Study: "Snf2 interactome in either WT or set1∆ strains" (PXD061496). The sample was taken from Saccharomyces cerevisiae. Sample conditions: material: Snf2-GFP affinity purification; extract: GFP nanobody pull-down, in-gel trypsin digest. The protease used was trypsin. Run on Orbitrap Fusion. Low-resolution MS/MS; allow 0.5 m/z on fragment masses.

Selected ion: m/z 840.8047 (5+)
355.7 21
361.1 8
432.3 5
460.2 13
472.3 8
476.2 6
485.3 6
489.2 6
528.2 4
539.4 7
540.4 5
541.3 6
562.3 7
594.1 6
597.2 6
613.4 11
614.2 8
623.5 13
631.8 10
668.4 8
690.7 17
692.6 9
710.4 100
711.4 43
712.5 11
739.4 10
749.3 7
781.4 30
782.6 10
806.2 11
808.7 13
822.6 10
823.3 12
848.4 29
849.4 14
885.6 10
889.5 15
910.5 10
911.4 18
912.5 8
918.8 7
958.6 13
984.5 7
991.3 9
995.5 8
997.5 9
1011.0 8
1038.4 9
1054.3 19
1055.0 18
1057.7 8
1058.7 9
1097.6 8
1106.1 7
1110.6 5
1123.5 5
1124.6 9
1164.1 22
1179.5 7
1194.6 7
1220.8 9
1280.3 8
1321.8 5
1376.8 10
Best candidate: N(deam)PFNKPNIETGENHNGQSISNEN(deam)DVKPISIEAPQFYR
Chance of being right: 0.15
Other candidates: NPFNKPNIETGENHN(deam)GQSISNEN(deam)DVKPISIEAPQFYR [0.10]; NPFN(deam)KPNIETGENHNGQSISNEN(deam)DVKPISIEAPQFYR [0.10]; NPFNKPN(deam)IETGENHNGQSISNEN(deam)DVKPISIEAPQFYR [0.05]
Neutral mass: 4198.987 Da
Explained peaks under the best match: 710.4 = y5, 711.4 = y5 iso1, 781.4 = y6, 355.7 = y5++, 1055.0 = y18++, 889.5 = y15++, 808.7 = b22+++, 613.4 = y4, 910.5 = y7, 1376.8 = b25++, 1011.0 = y17++, 1097.6 = b30+++, 485.3 = y3, 1110.6 = y9, 528.2 = b9++